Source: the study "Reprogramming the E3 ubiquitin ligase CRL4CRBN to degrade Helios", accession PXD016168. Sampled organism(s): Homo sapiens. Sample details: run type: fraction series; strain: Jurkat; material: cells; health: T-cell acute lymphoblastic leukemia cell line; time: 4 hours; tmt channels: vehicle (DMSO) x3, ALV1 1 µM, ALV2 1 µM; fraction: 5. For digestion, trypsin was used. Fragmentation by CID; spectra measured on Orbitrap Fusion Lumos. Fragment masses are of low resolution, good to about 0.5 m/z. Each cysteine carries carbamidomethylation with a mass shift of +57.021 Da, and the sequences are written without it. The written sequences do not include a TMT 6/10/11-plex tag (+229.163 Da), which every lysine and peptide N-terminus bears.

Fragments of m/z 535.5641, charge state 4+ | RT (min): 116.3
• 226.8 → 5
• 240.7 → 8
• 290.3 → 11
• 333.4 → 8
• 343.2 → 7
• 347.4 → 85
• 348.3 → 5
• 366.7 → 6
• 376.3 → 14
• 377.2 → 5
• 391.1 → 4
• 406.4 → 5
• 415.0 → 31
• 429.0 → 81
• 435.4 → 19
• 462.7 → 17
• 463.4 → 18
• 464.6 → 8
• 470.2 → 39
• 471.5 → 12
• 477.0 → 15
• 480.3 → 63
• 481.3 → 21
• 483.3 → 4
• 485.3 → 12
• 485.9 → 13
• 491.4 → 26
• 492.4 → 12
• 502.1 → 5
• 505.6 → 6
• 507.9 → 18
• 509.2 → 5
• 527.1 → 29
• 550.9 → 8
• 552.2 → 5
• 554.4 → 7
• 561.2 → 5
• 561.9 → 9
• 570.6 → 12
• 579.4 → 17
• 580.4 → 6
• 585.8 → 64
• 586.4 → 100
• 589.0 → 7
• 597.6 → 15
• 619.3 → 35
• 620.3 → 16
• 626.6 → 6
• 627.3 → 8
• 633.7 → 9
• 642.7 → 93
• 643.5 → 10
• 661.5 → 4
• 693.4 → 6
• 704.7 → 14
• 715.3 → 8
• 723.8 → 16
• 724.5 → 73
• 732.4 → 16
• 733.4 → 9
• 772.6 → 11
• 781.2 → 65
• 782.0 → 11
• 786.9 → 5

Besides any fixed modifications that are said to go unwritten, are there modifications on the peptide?
No, none.

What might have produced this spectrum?
LHVNYLTSLHLQDK
Match confidence: confident

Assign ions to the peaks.
376.3 → y1
491.4 → y2
619.3 → y3
732.4 → y4
435.4 → y5 2+
585.8 → y8 2+
642.7 → y9 2+
781.2 → y11 2+
343.2 → b1
480.3 → b2
240.7 → b2 2+
579.4 → b3
290.3 → b3 2+
693.4 → b4
347.4 → b4 2+
485.3 → b6 2+
704.7 → b10 2+
470.2 → b10 3+
429.0 → b5 2+ or y9 3+
377.2 → y1 iso1
481.3 → b2 iso1
580.4 → b3 iso1
620.3 → y3 iso1
733.4 → y4 iso1

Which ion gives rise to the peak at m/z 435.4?
The peak at m/z 435.4 is assigned to y5 2+, which represents the last 5 residues (HLQDK), charge 2+.